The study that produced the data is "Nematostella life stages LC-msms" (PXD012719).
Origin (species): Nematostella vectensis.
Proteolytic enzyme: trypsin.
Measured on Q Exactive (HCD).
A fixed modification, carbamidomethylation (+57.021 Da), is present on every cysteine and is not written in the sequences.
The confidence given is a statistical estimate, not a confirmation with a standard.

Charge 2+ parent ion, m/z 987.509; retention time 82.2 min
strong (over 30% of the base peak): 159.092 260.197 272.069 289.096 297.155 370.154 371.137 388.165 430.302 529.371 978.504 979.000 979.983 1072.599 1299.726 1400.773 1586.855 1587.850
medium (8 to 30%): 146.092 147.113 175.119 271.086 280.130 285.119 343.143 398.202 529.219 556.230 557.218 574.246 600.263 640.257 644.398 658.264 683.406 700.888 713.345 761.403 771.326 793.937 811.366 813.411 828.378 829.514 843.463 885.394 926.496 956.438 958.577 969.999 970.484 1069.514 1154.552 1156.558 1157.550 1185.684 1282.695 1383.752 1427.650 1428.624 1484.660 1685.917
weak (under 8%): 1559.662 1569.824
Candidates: {"QCVWTNINEGKDVGLIK": "99%"}
Chemical formula: C86H140N24O27S | Calculated mass: 1973.0040 Da | Share of listed intensity explained: 69% | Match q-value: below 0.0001 | From protein: CTHRC1 C-terminal domain-containing protein (NEMVEDRAFT_v1g197953, A7RJB4) | Measured neutral mass: 1973.003 Da
Peak annotations: 147.113 (y1+); 159.092 (W immonium); 260.197 (y2+); 271.086 (b2-H2O+); 272.069 (b2-NH3+); 289.096 (b2+); 370.154 (b3-H2O+); 371.137 (b3-NH3+); 388.165 (b3+); 430.302 (y4+); 529.371 (y5+); 556.230 (b4-H2O+); 557.218 (b4-NH3+); 574.246 (b4+); 644.398 (y6+); 658.264 (b5-NH3+); 700.888 (y13++); 771.326 (b6-H2O+); 793.937 (y14++); 829.514 (y8+); 843.463 (y15++); 885.394 (b7-NH3+); 978.504 (parent-H2O++); 979.000 (parent-NH3++); 1072.599 (y10+); 1185.684 (y11+); 1282.695 (y12-NH3+); 1299.726 (y12+); 1383.752 (y13-NH3+); 1400.773 (y13+); 1428.624 (b12-NH3+); 1569.824 (y14-NH3+); 1586.855 (y14+); 1587.850 (y14+ isotope); 1685.917 (y15+)